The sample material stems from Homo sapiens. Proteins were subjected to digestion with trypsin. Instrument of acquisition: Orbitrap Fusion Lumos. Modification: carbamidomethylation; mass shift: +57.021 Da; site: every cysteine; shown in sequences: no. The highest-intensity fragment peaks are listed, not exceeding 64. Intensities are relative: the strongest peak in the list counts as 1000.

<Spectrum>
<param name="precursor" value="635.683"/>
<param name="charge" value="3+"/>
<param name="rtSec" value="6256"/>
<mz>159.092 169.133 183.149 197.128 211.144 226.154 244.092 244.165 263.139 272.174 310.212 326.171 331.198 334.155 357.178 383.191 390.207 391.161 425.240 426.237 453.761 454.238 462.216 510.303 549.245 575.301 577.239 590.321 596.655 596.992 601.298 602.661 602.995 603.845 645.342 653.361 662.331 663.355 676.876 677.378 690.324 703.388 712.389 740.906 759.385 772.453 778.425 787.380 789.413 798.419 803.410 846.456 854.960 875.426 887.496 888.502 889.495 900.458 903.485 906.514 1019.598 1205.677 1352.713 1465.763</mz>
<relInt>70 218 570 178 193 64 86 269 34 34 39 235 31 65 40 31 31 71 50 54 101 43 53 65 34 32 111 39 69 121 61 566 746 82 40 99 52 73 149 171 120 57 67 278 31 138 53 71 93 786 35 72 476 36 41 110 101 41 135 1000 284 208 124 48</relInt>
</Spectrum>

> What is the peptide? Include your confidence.
VPLDGAFWIPRPPAGSPK
Match probability: 0.99

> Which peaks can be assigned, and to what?
| m/z | ion |
|---|---|
| 244.165 | y2 |
| 331.198 | y3 |
| 653.361 | y7 |
| 906.514 | y9 |
| 453.761 | y9++ |
| 1019.598 | y10 |
| 510.303 | y10++ |
| 1205.677 | y11 |
| 676.876 | y12++ |
| 712.389 | y13++ |
| 740.906 | y14++ |
| 798.419 | y15++ |
| 854.960 | y16++ |
| 903.485 | y17++ |
| 602.661 | y17+++ |
| 197.128 | b2 |
| 310.212 | b3 |
| 425.240 | b4 |
| 226.154 | y2-H2O |
| 888.502 | y9-H2O |
| 889.495 | y9-NH3 |
| 703.388 | y13-H2O++ |
| 789.413 | y15-H2O++ |
| 846.456 | y16-NH3++ |
| 169.133 | a2 |
| 183.149 | PL-CO internal |
| 211.144 | PL internal |
| 244.092 | DGA internal |
| 326.171 | PLD internal |
| 334.155 | FW internal |
| 357.178 | LDGA internal |
| 383.191 | PLDG internal |
| 391.161 | DGAF internal |
| 462.216 | GAFW internal |
| 601.298 | PLDGAF internal |
| 159.092 | immonium W |
| 602.995 | y17+++ 13C |
| 677.378 | y12++ 13C |